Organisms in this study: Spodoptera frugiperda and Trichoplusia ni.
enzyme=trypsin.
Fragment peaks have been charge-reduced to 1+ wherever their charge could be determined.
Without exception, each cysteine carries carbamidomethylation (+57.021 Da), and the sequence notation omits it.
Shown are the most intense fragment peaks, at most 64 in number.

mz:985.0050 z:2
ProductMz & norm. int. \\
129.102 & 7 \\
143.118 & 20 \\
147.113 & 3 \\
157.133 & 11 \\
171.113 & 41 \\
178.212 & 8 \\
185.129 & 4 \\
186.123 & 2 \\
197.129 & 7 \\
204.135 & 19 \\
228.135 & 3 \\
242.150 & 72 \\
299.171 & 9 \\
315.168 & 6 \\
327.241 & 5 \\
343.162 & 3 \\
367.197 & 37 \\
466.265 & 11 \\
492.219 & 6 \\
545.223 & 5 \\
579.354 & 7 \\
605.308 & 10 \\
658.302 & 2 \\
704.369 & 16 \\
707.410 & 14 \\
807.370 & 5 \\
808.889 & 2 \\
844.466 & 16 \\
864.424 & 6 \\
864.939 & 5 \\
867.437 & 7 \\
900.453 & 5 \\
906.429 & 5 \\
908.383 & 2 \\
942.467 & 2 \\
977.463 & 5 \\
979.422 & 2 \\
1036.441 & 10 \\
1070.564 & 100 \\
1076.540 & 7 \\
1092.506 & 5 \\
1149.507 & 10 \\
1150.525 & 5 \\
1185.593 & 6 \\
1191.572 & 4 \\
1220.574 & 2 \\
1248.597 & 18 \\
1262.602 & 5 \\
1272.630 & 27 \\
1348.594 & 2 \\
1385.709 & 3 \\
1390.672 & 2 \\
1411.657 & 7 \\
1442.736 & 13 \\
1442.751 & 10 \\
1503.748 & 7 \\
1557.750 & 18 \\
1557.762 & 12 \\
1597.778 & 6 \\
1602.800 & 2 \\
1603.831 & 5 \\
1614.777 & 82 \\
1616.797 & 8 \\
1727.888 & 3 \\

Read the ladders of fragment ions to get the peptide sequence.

Given a precursor m/z of 985.0050 and a charge of 2+, the neutral mass equals 1967.995 Da.

y series from the C-terminal end, starting value H2O + H+ (19.018):
y1 147.113: +128.095 = K
y2 204.135: +57.022 = G
y3 367.197: +163.062 = Y
y4 466.265: +99.068 = V
y5 579.354: +113.089 = L/I
y6 707.410: +128.056 = Q
y7 844.466: +137.056 = H
y9 1070.564: +226.098 = a gap, perhaps E + P
y10 1185.593: +115.029 = D
y11 1272.630: +87.037 = S
y12 1385.709: +113.079 = L/I
y13 1442.736: +57.027 = G
y14 1557.750: +115.014 = possibly D
y15 1614.777: +57.027 = G
Subtract the last y ion from the whole peptide (MH+): 354.23 = an unresolved gap

The b series is read from the N-terminus and starts from a proton (1.007):
b2 171.113: +170.106 = a gap, perhaps A + V, or G + L/I
b3 242.150: +71.037 = A
b? 1262.602: +1020.452 = an unresolved gap
b? 1390.672: +128.070 = Q
b? 1503.748: +113.076 = L/I
b? 1602.800: +99.052 = V
Going from the last b ion to the whole peptide (MH+ minus water): 348.19 = an unresolved gap

Given the precursor mass, the b ion at 242.150 and the y ion at 1614.777 break bonds that are 113.08 apart: L/I

Sequence with mass gaps: <gap 170.106>ALG<gap 115.014>GLSD<gap 226.098>HQLVYGK. L = Leu or Ile.

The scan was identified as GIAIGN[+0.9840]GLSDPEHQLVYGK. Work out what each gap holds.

GI accounts for the 170.106 gap (calc. 170.106).
N[+0.9840] accounts for the 115.014 gap (calc. 115.027).
PE accounts for the 226.098 gap (calc. 226.095).
The whole peptide comes to 1967.995 Da, against 1967.995 measured.

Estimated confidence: 0.99
Assigned peaks: 147.11 (y1+); 204.14 (y2+); 367.20 (y3+); 466.27 (y4+); 579.35 (y5+); 707.41 (y6+); 844.47 (y7+); 1070.56 (y9+); 1185.59 (y10+); 1272.63 (y11+); 1385.71 (y12+); 1442.74 (y13+); 1557.75 (y14+); 1614.78 (y15+); 1727.89 (y16+); 864.42 (y16++); 171.11 (b2+); 242.15 (b3+); 1262.60 (b13+); 1390.67 (b14+); 1503.75 (b15+); 1602.80 (b16+); 129.10 (y1-H2O+); 186.12 (y2-H2O+); 1597.78 (y15-NH3+); 143.12 (a2+); 157.13 (IA-CO internal); 185.13 (IA internal); 343.16 (IGN[+0.9840]G internal); 492.22 (PEHQ internal); 605.31 (PEHQL internal); 704.37 (PEHQLV internal)